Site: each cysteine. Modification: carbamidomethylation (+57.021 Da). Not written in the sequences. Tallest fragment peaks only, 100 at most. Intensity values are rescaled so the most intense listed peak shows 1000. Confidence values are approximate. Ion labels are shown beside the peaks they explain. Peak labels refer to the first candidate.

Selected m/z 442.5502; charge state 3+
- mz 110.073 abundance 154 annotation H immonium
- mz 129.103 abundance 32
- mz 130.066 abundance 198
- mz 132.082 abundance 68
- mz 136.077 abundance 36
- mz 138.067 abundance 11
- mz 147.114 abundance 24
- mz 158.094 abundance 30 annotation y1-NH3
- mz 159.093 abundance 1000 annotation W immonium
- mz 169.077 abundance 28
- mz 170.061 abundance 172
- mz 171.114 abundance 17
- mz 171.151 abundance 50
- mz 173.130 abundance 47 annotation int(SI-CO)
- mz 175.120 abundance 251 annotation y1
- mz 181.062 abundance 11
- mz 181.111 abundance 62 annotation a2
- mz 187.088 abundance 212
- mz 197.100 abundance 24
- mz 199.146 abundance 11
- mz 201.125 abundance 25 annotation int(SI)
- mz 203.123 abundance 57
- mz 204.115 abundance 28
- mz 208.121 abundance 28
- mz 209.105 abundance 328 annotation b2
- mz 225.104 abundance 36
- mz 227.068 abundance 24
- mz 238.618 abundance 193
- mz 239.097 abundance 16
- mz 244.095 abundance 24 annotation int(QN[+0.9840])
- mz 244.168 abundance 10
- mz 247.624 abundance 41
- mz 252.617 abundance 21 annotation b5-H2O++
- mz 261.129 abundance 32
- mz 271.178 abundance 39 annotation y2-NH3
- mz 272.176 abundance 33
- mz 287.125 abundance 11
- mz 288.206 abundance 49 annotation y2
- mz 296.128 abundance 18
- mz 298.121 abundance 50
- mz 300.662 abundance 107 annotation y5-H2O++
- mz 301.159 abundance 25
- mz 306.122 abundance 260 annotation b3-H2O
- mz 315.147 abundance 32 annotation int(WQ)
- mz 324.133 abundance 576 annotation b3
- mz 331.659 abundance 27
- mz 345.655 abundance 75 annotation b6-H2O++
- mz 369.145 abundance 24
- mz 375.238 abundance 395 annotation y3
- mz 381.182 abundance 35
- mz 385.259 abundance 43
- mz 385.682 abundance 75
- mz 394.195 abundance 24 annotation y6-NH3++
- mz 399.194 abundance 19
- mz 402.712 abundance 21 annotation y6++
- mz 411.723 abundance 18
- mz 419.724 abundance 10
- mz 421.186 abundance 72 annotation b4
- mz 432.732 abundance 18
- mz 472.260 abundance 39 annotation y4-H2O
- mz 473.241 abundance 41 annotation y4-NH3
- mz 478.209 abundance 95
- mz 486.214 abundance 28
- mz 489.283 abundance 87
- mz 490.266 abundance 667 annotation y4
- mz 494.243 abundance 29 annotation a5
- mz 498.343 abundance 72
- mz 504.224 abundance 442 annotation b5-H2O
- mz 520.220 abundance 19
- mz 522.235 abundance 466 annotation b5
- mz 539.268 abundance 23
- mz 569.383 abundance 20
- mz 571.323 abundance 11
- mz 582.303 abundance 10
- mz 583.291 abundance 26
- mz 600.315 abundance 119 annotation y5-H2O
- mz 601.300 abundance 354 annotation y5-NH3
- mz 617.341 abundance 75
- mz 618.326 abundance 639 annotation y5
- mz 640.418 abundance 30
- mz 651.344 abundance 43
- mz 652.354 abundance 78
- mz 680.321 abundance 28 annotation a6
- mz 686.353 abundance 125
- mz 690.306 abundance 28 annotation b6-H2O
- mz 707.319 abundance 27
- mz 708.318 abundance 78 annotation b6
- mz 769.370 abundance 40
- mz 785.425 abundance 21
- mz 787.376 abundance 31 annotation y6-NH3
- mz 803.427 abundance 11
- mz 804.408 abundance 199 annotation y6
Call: HADPTWQN[+0.9840]SIR, very high, 99%
Calculated mass: 1324.6160 Da | Precursor mass error: +9.6 ppm | Bond coverage: 9 of 10 | Source protein: Forkhead box protein J1 (FOXJ1, Q92949) | Location: 160-170 | Residues the ladder does not order: H1-A2

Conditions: Species of origin: Homo sapiens. The sample was digested using trypsin. Method used for fragmentation: HCD.